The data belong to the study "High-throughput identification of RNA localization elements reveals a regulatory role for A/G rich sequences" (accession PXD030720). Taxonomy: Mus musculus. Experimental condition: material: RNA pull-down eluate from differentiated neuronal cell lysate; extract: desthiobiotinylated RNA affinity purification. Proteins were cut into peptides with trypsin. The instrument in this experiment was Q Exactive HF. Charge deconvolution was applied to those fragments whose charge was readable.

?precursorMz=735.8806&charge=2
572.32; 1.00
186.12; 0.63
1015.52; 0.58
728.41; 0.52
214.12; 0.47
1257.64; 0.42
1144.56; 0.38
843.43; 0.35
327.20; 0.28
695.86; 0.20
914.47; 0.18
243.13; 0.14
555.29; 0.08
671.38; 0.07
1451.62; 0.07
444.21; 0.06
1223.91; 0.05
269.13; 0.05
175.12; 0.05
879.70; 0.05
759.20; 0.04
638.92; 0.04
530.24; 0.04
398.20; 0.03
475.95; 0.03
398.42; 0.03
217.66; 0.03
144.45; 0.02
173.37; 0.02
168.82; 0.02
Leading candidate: NVLETADGVPVNSR
P(correct): 0.99
Competing matches: none
Modified residues: none; Calculated mass: 1469.7474 Da; Error: -0.5 ppm; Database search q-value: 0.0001; Protein: Disco-interacting protein 2 homolog A (Dip2a, Q8BWT5); Position in protein: 207-220; Neutral mass: 1469.747 Da; Order not fixed by the main ion series: N1-V2, P10-S13
Annotation: y5 = 572.32 | a2 = 186.12 | y10 = 1015.52 | y7 = 728.41 | b2 = 214.12 | y12 = 1257.64 | y11 = 1144.56 | y8 = 843.43 | b3 = 327.20 | y9 = 914.47 | LE internal = 243.13 | y5-NH3 = 555.29 | y6 = 671.38 | y1 = 175.12 | PVNS internal = 398.20